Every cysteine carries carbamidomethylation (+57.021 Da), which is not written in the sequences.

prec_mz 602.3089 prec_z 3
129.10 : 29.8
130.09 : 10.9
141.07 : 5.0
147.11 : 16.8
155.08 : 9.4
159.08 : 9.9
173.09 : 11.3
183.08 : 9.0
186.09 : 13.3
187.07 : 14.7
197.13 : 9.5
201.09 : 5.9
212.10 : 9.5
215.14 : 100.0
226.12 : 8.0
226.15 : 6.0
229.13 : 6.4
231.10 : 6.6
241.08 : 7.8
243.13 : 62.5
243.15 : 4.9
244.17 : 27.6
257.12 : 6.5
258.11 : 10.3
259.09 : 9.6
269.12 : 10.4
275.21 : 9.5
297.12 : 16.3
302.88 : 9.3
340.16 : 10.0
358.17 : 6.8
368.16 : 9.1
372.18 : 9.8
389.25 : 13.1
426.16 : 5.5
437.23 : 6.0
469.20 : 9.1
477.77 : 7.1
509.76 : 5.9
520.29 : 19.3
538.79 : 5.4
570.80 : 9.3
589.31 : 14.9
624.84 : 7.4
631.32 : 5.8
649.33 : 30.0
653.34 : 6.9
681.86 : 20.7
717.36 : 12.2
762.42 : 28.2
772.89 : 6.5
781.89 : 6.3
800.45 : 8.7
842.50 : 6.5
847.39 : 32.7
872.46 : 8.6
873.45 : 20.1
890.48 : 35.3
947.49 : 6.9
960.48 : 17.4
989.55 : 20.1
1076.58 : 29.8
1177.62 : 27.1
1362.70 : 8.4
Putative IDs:
1. LEEAGGATSVQIEMNKK	very high
Mods: none; Precursor mass error: +0.7 ppm; Intensity explained: 70%; Bond coverage: 15 of 16; Neutral mass: 1803.905 Da
Peak assignments:
129.10 : 29.8 [y1-H2O+]
130.09 : 10.9 [y1-NH3+]
141.07 : 5.0 [?]
147.11 : 16.8 [y1+]
155.08 : 9.4 [int(AT-H2O)]
159.08 : 9.9 [?]
173.09 : 11.3 [int(AT)]
183.08 : 9.0 [int(EA-H2O)]
186.09 : 13.3 [int(AGG)]
187.07 : 14.7 [?]
197.13 : 9.5 [?]
201.09 : 5.9 [int(EA)]
212.10 : 9.5 [?]
215.14 : 100.0 [a2+]
226.12 : 8.0 [?]
226.15 : 6.0 [?]
229.13 : 6.4 [?]
231.10 : 6.6 [int(EE-CO)]
241.08 : 7.8 [int(EE-H2O)]
243.13 : 62.5 [b2+]
243.15 : 4.9 [int(NK)]
244.17 : 27.6 [?]
257.12 : 6.5 [int(AGGA)]
258.11 : 10.3 [int(EAG)]
259.09 : 9.6 [int(EE)]
269.12 : 10.4 [?]
275.21 : 9.5 [y2+]
297.12 : 16.3 [?]
302.88 : 9.3 [?]
340.16 : 10.0 [?]
358.17 : 6.8 [?]
368.16 : 9.1 [?]
372.18 : 9.8 [b3+]
389.25 : 13.1 [y3+]
426.16 : 5.5 [?]
437.23 : 6.0 [y7-NH3++]
469.20 : 9.1 [?]
477.77 : 7.1 [?]
509.76 : 5.9 [?]
520.29 : 19.3 [y4+]
538.79 : 5.4 [y9++]
570.80 : 9.3 [?]
589.31 : 14.9 [y10++]
624.84 : 7.4 [y11++]
631.32 : 5.8 [y5-H2O+]
649.33 : 30.0 [y5+]
653.34 : 6.9 [y12++]
681.86 : 20.7 [y13++]
717.36 : 12.2 [?]
762.42 : 28.2 [y6+]
772.89 : 6.5 [y15-H2O++]
781.89 : 6.3 [y15++]
800.45 : 8.7 [?]
842.50 : 6.5 [?]
847.39 : 32.7 [?]
872.46 : 8.6 [y7-H2O+]
873.45 : 20.1 [y7-NH3+]
890.48 : 35.3 [y7+]
947.49 : 6.9 [?]
960.48 : 17.4 [?]
989.55 : 20.1 [y8+]
1076.58 : 29.8 [y9+]
1177.62 : 27.1 [y10+]
1362.70 : 8.4 [y13+]

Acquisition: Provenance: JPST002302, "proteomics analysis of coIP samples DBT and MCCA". Sample origin: Mus musculus. The protease here was trypsin. Instrument used: Q Exactive. Fragmentation used: HCD.